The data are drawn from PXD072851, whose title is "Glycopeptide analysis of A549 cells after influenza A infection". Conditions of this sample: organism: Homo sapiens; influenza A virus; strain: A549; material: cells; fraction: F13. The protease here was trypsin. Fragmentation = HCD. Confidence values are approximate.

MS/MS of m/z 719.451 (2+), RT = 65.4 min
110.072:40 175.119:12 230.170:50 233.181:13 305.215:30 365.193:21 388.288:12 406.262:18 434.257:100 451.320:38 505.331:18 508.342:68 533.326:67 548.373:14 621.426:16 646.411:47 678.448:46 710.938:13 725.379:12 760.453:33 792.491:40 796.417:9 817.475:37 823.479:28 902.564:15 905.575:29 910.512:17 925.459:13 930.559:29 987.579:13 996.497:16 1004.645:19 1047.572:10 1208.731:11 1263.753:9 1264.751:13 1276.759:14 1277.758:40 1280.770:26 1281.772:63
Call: [TMTpro]-EVLNGLGK[TMTpro] [99%]
Modified residues: a TMTpro tag on the N-terminus and a TMTpro tag on K8
Cleavages seen: 7 of 7
Protein match: Amine oxidase [flavin-containing] A (MAOA, P21397)
Protein positions: 458-465
Organism: Homo sapiens
Observed mass: 1436.887 Da
Order not fixed by the main ion series: none
Labelled peaks:
| m/z | ion |
|---|---|
| 451.320 | y1 +K[TMTpro] |
| 508.342 | y2 +G |
| 621.426 | y3 +L |
| 678.448 | y4 +G |
| 792.491 | y5 +N |
| 905.575 | y6 +L |
| 1004.645 | y7 +V |
| 434.257 | b1 +[TMTpro]-E |
| 533.326 | b2 +V |
| 646.411 | b3 +L |
| 760.453 | b4 +N |
| 817.475 | b5 +G |
| 930.559 | b6 +L |
| 987.579 | b7 +G |
| 406.262 | a1 |
| 505.331 | a2 |
| 902.564 | a6 |
| 710.938 | precursor-17^2+ |
| 305.215 | cleaved tag |